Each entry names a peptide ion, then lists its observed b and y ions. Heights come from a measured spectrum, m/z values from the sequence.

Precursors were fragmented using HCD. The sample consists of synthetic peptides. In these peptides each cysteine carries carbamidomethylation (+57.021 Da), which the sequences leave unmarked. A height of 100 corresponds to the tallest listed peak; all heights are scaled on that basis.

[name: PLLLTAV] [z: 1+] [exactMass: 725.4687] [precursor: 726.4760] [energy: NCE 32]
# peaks
189.123, 3 <y2>
211.144, 68 <b2>
290.171, 5 <y3>
324.228, 100 <b3>
403.255, 4 <y4>
437.312, 23 <b4>
538.360, 9 <b5>
609.397, 10 <b6>
//

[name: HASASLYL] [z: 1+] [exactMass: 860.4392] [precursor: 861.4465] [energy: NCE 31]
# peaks
209.103, 100 <b2>
295.165, 7 <y2>
296.135, 24 <b3>
367.172, 27 <b4>
454.204, 35 <b5>
567.289, 43 <b6>
730.352, 31 <b7>
//

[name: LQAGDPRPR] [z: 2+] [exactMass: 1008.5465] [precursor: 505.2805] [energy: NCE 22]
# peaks
242.150, 13 <b2>
263.166, 33 <y4++>
272.172, 2 <y2>
313.187, 2 <b3>
384.709, 2 <y7++>
448.738, 2 <y8++>
485.235, 73 <b5>
525.326, 100 <y4>
738.389, 2 <b7>
768.411, 3 <y7>
//

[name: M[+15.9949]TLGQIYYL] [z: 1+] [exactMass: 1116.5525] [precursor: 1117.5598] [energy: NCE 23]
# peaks
249.090, 6 <b2>
295.165, 3 <y2>
362.174, 7 <b3>
419.196, 3 <b4>
458.229, 2 <y3>
547.254, 41 <b5>
571.313, 3 <y4>
660.339, 100 <b6>
699.371, 6 <y5>
756.393, 10 <y6>
823.402, 74 <b7>
869.477, 13 <y7>
986.465, 71 <b8>
//

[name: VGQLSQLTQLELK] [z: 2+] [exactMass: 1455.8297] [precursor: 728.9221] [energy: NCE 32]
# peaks
147.113, 13 <y1>
157.097, 13 <b2>
260.197, 23 <y2>
285.156, 100 <b3>
389.239, 13 <y3>
398.240, 11 <b4>
485.272, 4 <b5>
502.324, 20 <y4>
630.382, 13 <y5>
726.414, 3 <b7>
731.430, 42 <y6>
827.462, 2 <b8>
844.514, 33 <y7>
972.572, 20 <y8>
1059.604, 78 <y9>
1172.688, 29 <y10>
1357.769, 4 <y12>
//

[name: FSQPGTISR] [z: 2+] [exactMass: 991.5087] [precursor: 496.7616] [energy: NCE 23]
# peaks
175.119, 1 <y1>
235.108, 5 <b2>
262.151, 4 <y2>
315.682, 4 <y6++>
363.166, 8 <b3>
375.235, 3 <y3>
379.711, 8 <y7++>
423.227, 2 <y8++>
533.304, 4 <y5>
630.357, 100 <y6>
758.416, 6 <y7>
845.448, 3 <y8>
//

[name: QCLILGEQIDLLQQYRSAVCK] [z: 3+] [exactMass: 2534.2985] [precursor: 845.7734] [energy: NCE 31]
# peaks
136.075, 3 <Imm-Y>
147.113, 11 <y1>
289.096, 32 <b2>
307.143, 40 <y2>
402.181, 33 <b3>
406.212, 9 <y3>
515.265, 11 <b4>
564.281, 3 <y5>
683.369, 12 <y11++>
720.382, 4 <y6>
740.882, 13 <y12++>
797.424, 10 <y13++>
861.454, 18 <y14++>
883.445, 16 <y7>
925.975, 9 <y15++>
954.486, 100 <y16++>
1011.028, 82 <y17++>
1067.570, 30 <y18++>
1124.112, 20 <y19++>
1139.563, 22 <y9>
1252.647, 10 <y10>
1365.731, 8 <y11>
1480.758, 9 <y12>
//

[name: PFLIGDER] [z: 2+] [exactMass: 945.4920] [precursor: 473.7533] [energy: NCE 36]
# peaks
175.119, 19 <y1>
245.128, 59 <b2>
304.162, 100 <y2>
358.213, 15 <b3>
419.188, 3 <y3>
476.210, 20 <y4>
589.294, 42 <y5>
702.378, 63 <y6>
849.446, 45 <y7>
//

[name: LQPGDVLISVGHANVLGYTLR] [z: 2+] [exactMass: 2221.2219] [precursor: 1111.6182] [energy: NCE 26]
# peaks
242.150, 5 <b2>
609.336, 3 <y5>
610.320, 5 <b6>
722.420, 2 <y6>
723.404, 5 <b7>
806.962, 2 <y15++>
836.488, 5 <b8>
856.496, 6 <y16++>
914.010, 2 <y17++>
935.531, 3 <y8>
991.047, 100 <y19++>
1006.568, 5 <y9>
1022.588, 2 <b10>
1143.627, 6 <y10>
1200.648, 19 <y11>
1299.717, 6 <y12>
1386.749, 19 <y13>
1499.833, 8 <y14>
1500.817, 8 <b15>
1612.917, 5 <y15>
1613.901, 5 <b16>
1981.087, 5 <y19>
//